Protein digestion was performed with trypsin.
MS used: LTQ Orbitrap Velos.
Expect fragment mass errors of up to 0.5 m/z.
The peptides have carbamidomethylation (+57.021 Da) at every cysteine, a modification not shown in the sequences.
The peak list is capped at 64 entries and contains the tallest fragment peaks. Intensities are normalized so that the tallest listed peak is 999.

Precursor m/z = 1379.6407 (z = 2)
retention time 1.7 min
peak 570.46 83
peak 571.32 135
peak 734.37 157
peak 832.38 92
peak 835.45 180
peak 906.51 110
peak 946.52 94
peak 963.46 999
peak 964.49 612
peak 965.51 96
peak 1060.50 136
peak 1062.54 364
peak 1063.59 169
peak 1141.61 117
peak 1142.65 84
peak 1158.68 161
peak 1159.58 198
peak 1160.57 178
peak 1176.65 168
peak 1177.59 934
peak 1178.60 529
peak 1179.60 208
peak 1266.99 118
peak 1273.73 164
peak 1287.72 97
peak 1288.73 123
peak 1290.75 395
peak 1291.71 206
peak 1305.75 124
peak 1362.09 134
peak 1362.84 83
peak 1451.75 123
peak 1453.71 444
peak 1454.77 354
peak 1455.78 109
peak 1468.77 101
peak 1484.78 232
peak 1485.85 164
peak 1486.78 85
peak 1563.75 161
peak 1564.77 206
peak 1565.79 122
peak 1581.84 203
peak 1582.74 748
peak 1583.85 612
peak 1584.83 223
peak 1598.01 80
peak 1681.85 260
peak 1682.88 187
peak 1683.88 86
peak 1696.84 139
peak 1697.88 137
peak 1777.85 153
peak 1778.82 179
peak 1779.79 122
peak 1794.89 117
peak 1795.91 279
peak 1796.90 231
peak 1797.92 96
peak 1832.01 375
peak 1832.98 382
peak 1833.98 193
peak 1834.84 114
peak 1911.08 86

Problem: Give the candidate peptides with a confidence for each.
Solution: NLGTYGDQDLVEYIDVGATYYFNK, 99%

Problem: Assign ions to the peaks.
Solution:
571.32  y4+
734.37  y5+
832.38  b8-NH3+
835.45  y6+
906.51  y7+
963.46  y8+
1060.50  b10-NH3+
1062.54  y9+
1063.59  y9+ 13C
1159.58  b11-NH3+ or y10-H2O+
1176.65  b11+
1177.59  y10+
1178.60  y10+ 13C
1273.73  y11-NH3+
1287.72  b12-H2O+
1290.75  y11+
1291.71  y11+ 13C
1305.75  b12+
1451.75  b13-NH3+
1453.71  y12+
1454.77  y12+ 13C
1468.77  b13+
1563.75  b14-H2O+
1564.77  b14-NH3+ or y13-H2O+
1581.84  b14+
1582.74  y13+
1583.85  y13+ 13C
1681.85  y14+
1682.88  y14+ 13C
1696.84  b15+
1697.88  b15+ 13C
1777.85  b16-H2O+
1794.89  y15+
1795.91  b16+
1796.90  b16+ 13C

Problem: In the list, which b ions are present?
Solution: b11, b12, b13, b14, b15 and b16.

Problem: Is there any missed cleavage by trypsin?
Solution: Zero missed sites.

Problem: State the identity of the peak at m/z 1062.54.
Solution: The ion at m/z 1062.54 is y9+, corresponding to the last 9 residues (VGATYYFNK), charge 1+.

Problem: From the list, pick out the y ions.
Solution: y4, y5, y6, y7, y8, y9, y10, y11, y12, y13, y14 and y15.